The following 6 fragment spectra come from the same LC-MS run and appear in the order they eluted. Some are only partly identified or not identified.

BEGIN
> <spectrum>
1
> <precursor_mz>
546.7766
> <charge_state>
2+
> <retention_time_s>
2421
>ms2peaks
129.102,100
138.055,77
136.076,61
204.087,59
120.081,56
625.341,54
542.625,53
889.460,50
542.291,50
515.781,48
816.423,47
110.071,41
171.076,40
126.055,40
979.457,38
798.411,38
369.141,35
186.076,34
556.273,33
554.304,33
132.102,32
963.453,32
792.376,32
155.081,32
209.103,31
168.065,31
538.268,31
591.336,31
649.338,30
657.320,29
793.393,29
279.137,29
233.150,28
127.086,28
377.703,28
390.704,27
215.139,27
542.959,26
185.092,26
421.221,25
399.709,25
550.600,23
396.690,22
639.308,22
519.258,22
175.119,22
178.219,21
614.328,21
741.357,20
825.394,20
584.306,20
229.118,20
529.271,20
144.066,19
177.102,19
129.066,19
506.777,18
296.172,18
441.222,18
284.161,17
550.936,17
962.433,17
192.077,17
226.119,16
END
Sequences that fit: {"[Gln->pyro-Glu]-QAADVAIEHR": 0.45, "GAPGGQASPHLT": 0.10, "something else": 0.45}
Peak identities (best match): 110.07 [imm. H], 155.08 [a2], 175.12 [y1], 226.12 [a3], 369.14 [b4], 441.22 [y3], 554.30 [y4], 625.34 [y5]

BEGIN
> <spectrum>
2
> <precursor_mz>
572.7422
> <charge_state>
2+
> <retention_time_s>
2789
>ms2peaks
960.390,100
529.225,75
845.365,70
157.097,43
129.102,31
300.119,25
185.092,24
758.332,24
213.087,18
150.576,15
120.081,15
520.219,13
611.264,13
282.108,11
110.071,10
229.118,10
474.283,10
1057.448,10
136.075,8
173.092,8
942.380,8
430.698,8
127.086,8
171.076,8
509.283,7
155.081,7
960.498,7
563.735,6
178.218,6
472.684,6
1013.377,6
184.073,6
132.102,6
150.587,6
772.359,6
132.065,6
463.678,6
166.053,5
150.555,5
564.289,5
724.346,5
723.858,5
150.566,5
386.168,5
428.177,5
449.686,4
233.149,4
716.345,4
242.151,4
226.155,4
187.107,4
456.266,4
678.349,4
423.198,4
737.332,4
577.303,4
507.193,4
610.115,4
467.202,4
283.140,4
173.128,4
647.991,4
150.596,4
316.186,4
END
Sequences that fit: no peptide assigned

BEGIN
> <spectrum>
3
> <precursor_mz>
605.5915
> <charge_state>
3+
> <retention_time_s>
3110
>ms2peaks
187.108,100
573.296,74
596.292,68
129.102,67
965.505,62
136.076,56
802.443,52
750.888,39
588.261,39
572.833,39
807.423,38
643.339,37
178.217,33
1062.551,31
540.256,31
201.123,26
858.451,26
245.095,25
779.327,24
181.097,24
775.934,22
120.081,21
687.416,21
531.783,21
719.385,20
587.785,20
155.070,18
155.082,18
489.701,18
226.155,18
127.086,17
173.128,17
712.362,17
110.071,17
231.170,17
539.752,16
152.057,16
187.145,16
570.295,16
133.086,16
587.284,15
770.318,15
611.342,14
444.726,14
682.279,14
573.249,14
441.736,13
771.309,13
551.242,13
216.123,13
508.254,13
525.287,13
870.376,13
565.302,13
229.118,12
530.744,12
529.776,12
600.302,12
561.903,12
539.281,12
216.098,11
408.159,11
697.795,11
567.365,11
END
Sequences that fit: no confident match

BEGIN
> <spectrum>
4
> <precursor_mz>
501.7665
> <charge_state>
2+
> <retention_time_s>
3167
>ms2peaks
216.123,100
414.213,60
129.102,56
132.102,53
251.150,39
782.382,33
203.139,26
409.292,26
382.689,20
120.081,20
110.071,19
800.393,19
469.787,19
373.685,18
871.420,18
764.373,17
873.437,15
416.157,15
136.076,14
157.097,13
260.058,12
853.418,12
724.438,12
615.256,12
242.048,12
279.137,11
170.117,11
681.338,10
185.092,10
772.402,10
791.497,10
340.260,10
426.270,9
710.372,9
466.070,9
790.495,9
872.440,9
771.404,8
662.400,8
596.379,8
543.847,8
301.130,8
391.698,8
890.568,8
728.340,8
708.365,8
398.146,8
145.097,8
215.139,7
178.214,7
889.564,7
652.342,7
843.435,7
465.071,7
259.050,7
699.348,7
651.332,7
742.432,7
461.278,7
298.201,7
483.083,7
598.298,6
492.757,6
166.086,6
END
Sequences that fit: {"LHYPSTTAL": 0.98}
Error: +0.3 ppm; Explained intensity: 33%; Taxon: Homo sapiens
Peak identities: 110.07 [imm. H], 132.10 [y1], 136.08 [imm. Y], 203.14 [y2], 251.15 [b2], 391.70 [b7-H2O²⁺], 414.21 [b3], 492.76 [precursor-H2O²⁺], 598.30 [b5], 681.34 [b6-H2O], 699.35 [b6], 772.40 [a7], 782.38 [b7-H2O], 800.39 [b7], 853.42 [b8-H2O]

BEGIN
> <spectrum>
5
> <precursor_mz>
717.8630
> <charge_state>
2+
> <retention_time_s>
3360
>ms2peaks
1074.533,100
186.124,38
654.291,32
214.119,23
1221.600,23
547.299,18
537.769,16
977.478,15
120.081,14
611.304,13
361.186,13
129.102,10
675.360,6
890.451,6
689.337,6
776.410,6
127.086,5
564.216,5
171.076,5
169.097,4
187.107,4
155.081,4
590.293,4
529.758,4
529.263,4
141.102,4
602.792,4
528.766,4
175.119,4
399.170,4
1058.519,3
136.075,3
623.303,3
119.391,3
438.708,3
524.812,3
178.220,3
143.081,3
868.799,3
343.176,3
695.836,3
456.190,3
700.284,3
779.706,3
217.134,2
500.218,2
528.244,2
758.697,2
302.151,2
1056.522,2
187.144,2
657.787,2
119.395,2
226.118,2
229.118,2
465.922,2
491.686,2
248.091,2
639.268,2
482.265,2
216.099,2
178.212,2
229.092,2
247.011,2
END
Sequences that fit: {"NVFPSNTQPFQR": 0.98}
Error: +4.4 ppm; Explained intensity: 66%; Taxon: Homo sapiens
Peak identities: 120.08 [imm. F], 175.12 [y1], 186.12 [a2], 214.12 [b2], 216.10 [int. NT], 226.12 [int. QP], 343.18 [b3-H2O], 361.19 [b3], 528.24 [b5-NH3], 528.77 [y9-H2O²⁺], 529.26 [y9-NH3²⁺], 537.77 [y9²⁺], 547.30 [y4], 602.79 [y10-NH3²⁺], 611.30 [y10²⁺], 675.36 [y5], 776.41 [y6], 890.45 [y7], 977.48 [y8], 1056.52 [y9-H2O], 1074.53 [y9], 1221.60 [y10]

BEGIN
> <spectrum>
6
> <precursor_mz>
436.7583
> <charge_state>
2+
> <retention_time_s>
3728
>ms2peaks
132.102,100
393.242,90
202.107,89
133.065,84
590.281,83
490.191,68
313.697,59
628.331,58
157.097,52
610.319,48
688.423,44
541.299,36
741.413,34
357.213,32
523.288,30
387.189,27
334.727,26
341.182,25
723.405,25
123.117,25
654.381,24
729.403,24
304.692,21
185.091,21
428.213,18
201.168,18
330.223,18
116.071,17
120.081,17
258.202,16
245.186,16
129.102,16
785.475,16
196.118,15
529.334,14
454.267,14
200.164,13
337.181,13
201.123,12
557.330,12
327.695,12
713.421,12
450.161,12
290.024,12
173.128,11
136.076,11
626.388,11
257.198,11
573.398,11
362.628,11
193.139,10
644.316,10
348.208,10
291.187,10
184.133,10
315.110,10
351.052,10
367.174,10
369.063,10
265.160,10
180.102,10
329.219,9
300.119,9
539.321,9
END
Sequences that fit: {"SPDKLSLL": 0.98}
Error: +0.6 ppm; Explained intensity: 45%; Taxon: Homo sapiens
Peak identities: 132.10 [y1], 157.10 [a2], 185.09 [b2], 245.19 [y2], 300.12 [b3], 329.22 [int. KLS], 341.18 [int. PDK], 357.21 [int. DKL], 393.24 [y7²⁺], 428.21 [b4], 454.27 [int. PDKL], 523.29 [b5-H2O], 541.30 [b5], 573.40 [y5], 610.32 [b6-H2O], 628.33 [b6], 654.38 [int. PDKLSL], 688.42 [y6], 713.42 [a7], 723.41 [b7-H2O], 741.41 [b7], 785.48 [y7]

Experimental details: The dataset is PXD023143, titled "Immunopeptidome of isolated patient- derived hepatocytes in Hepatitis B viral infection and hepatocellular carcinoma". Sample origin: Homo sapiens. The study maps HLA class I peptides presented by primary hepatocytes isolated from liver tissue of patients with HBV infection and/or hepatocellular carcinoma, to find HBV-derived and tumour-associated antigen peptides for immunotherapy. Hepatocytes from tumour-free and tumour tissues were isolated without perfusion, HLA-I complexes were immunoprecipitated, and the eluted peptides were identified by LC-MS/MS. The peptides were analyzed without enzymatic digestion. Run on Orbitrap Fusion Lumos, fragmented with HCD.